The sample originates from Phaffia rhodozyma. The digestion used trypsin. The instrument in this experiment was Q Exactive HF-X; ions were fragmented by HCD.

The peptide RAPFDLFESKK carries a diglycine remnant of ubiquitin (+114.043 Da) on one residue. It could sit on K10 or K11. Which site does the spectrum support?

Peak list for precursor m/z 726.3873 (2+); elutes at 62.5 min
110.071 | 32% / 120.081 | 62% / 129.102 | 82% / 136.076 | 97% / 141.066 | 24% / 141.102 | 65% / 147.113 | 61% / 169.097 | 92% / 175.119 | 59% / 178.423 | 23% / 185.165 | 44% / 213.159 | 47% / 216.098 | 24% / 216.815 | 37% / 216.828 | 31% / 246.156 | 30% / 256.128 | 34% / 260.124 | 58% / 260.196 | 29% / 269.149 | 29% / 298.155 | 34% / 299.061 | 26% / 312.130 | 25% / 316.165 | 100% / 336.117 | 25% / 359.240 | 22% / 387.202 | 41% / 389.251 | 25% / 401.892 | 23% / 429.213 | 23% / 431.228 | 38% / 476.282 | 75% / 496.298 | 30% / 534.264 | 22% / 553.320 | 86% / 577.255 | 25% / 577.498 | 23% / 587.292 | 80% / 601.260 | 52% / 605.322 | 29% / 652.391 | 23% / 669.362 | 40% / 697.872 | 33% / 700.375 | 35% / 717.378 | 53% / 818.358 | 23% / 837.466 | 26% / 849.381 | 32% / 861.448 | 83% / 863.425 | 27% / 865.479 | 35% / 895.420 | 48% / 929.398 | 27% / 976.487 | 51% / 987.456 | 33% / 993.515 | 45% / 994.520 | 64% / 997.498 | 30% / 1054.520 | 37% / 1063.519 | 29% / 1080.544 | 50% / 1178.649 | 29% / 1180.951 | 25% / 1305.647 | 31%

The modification is on K10: RAPFDLFESK(gg)K. For y1 at 147.113 and b10 at 1305.647, K10 gives a match and placement on K11 gives none.

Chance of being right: 99%
Identified fragments: y1 (147.113) | y2 (389.251) | y3 (476.282) | y4 (605.322) | y6 (865.479) | b5 (587.292) | b6 (700.375) | b8 (976.487) | b9 (1063.519) | b10 (1305.647) | y1-H2O (129.102) | precursor-H2O²⁺ (717.378) | int APF (316.165) | imm(F) (120.081)